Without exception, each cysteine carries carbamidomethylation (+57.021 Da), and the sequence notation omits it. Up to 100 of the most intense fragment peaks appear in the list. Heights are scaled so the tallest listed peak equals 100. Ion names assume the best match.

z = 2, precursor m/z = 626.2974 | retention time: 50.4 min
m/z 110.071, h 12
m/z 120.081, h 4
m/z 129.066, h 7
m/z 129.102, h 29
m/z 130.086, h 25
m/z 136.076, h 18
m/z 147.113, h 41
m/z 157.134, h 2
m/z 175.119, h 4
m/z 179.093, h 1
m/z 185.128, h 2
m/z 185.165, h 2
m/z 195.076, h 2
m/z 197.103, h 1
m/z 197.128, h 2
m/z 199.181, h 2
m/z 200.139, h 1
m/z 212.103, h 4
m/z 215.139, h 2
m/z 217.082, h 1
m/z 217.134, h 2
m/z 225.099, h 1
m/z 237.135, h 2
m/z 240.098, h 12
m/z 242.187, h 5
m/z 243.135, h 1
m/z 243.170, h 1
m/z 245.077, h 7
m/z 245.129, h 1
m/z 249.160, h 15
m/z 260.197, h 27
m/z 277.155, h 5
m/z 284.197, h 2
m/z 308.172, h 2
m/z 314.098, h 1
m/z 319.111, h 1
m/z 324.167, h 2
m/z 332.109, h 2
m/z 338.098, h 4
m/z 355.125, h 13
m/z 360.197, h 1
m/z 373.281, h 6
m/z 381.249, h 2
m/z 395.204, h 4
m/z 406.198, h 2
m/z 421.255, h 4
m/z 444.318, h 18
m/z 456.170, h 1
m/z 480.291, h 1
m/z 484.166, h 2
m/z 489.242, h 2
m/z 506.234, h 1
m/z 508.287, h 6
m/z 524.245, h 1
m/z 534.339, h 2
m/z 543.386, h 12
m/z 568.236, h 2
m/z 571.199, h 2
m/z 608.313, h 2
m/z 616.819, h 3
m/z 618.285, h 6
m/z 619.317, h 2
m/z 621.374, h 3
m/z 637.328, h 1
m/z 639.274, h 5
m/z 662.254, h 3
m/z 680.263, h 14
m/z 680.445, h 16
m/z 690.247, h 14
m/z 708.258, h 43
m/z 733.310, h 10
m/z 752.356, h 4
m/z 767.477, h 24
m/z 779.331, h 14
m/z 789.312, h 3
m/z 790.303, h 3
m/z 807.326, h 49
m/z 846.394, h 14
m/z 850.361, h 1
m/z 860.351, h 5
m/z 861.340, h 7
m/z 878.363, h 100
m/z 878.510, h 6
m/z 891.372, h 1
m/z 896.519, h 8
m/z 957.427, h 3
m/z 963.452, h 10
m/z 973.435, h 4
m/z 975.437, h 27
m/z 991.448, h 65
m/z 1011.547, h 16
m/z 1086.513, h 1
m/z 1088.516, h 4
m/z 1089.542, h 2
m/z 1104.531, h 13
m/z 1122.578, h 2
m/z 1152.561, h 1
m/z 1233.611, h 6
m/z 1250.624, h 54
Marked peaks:
175.119,y1
360.197,y3
489.242,y4
618.285,y5
733.310,y6
846.394,y7
975.437,y8
1088.516,y9
277.155,b2
406.198,b3
957.427,y8-H2O
249.160,a2
136.076,Y immonium
Top hit: YLELDEENAR
Confidence in the match: 0.90
Other contenders: none in contention
Formula: C53H82N14O21 | Monoisotopic mass: 1250.5779 Da | Precursor mass error: +1.9 ppm | Share of listed intensity explained: 12% | Bond coverage: 8 of 9 | Observed mass: 1250.580 Da

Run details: Protein cleavage by trypsin. Run on Orbitrap Exploris 480.